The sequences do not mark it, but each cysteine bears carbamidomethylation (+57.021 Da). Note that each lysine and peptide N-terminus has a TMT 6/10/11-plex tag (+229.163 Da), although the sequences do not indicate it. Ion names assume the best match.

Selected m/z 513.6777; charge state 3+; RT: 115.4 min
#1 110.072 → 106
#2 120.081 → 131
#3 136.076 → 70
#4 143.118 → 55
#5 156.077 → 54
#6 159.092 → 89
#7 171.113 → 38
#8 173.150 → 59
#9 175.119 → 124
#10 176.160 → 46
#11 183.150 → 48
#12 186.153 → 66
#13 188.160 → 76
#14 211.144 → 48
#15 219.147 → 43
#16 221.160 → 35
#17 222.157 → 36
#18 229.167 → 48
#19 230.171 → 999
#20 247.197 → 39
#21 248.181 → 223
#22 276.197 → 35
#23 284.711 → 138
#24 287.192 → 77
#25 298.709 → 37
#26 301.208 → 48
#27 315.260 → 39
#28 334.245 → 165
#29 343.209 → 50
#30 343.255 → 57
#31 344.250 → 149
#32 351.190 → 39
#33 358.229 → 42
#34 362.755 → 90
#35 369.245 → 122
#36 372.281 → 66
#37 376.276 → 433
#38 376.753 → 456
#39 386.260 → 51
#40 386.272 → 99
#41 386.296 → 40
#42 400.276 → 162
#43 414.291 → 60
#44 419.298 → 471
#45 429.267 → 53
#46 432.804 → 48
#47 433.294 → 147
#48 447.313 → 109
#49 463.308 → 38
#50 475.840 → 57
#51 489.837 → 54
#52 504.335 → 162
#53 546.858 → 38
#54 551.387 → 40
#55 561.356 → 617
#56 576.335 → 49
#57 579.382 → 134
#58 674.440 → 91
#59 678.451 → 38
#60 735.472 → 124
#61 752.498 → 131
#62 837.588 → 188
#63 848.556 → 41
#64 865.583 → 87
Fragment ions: 376.28 -> y1, 447.31 -> y2, 504.34 -> y3, 561.36 -> y4, 674.44 -> y5, 386.27 -> b1, 298.71 -> b3^2+, 752.50 -> b5, 376.75 -> b5^2+, 865.58 -> b6, 433.29 -> b6^2+, 489.84 -> b7^2+, 546.86 -> b9^2+, 579.38 -> b3-NH3, 678.45 -> b4-NH3, 735.47 -> b5-NH3, 848.56 -> b6-NH3, 837.59 -> a6, 230.17 -> tag ion
Ranked matches:
  RPLVGIIGGAK, firm
PTMs: only the fixed ones | Bonds covered: 8 of 10 | Measured neutral mass: 1538.011 Da | Order taken from the database: P2-L3, V4-G5

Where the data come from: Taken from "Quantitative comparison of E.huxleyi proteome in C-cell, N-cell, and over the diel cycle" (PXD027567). The sample analysed here came from Emiliania huxleyi. Protease for the digest: trypsin. Acquisition details: instrument Q Exactive HF, fragmentation HCD.